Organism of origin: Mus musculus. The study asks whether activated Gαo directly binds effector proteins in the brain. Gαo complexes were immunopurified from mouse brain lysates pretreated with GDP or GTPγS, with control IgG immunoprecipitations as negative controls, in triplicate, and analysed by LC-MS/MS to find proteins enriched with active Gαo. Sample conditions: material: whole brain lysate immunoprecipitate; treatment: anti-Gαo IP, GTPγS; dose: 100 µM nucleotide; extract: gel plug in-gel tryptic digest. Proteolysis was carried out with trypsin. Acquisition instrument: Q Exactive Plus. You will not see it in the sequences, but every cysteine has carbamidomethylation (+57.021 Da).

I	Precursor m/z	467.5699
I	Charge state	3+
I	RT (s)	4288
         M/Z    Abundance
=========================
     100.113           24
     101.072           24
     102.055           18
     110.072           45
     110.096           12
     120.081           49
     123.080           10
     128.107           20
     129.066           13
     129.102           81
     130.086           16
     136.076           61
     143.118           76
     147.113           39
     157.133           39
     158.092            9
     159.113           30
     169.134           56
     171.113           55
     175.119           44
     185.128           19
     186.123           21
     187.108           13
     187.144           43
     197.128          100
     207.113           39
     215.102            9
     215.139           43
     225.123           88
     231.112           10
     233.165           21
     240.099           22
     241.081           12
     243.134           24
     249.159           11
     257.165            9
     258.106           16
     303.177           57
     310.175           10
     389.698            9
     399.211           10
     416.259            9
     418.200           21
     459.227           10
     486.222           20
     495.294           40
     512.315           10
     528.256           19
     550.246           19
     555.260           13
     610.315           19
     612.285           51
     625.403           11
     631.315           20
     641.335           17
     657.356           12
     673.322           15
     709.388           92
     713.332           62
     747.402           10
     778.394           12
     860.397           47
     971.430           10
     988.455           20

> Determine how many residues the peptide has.
13 amino acid residues.

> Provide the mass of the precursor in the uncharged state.
It comes to 1399.688 Da, via (m/z − 1.00728) × 3.

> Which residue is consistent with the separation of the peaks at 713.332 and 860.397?
Observed 147.065, residue mass 147.068, matched to phenylalanine (F).

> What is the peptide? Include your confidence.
{"VALEQFTGHDGAR": 0.99}

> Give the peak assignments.
101.072: Imm-Q, 102.055: Imm-E, 110.072: Imm-H, 120.081: Imm-F, 143.118: a2, 158.092: y1-NH3, 171.113: b2, 175.119: y1, 303.177: y3, 418.200: y4, 486.222: y9-NH3 2+, 550.246: y10-H2O 2+, 555.260: y5, 612.285: y6, 713.332: y7, 860.397: y8, 971.430: y9-NH3, 988.455: y9

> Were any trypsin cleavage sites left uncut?
No missed sites.

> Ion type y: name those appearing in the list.
y1, y3, y4, y5, y6, y7, y8 and y9.

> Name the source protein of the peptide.
Tectonin beta-propeller repeat-containing protein 1 (Tecpr1, Q80VP0), residues 636 to 648.